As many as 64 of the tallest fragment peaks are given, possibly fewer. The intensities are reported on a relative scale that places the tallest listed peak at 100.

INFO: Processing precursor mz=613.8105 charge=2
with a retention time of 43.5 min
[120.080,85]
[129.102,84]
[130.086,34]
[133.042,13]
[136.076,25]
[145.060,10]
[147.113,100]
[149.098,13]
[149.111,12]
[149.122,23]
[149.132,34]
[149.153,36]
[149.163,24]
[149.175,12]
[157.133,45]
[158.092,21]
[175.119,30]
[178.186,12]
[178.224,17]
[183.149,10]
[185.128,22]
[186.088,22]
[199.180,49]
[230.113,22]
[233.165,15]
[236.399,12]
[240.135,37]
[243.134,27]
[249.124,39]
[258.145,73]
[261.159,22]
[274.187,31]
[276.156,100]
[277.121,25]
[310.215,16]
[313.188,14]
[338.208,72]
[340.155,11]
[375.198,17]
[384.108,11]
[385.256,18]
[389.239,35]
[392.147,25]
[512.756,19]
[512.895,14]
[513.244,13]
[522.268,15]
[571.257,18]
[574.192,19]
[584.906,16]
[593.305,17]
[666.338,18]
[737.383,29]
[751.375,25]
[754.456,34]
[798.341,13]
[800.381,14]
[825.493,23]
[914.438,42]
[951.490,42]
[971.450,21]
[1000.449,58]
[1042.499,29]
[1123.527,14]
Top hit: ALQYGTAFGNGK
P(correct): 99%
Monoisotopic mass: 1225.6091 Da
Precursor mass error: -2.2 ppm
Matched intensity: 32%
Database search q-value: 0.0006
Taxon: Homo sapiens
Observed mass: 1225.606 Da
Order not shown by the fragments: A1-L2, G5-T6, G9-G11
Identified fragments: y1 147.113, y4 375.198, y5 522.268, y6 593.305, y8 751.375, y9 914.438, y10 1042.499, b2 185.128, b3 313.188, y1-18 129.102, y1-17 130.086, y10-17^2 513.244, a2 157.133, internal GTA 230.113, Imm-F 120.080, Imm-Y 136.076

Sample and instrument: Sample organism: Homo sapiens. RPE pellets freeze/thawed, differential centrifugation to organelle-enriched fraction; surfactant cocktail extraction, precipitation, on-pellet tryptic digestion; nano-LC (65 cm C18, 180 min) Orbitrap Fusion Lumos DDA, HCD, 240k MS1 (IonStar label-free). The sample: material: retinal pigment epithelium, organelle-enriched fraction; clinical group: early AMD (Minnesota Grading System stage 2). Digestion: trypsin. The spectra were recorded on Orbitrap Fusion Lumos.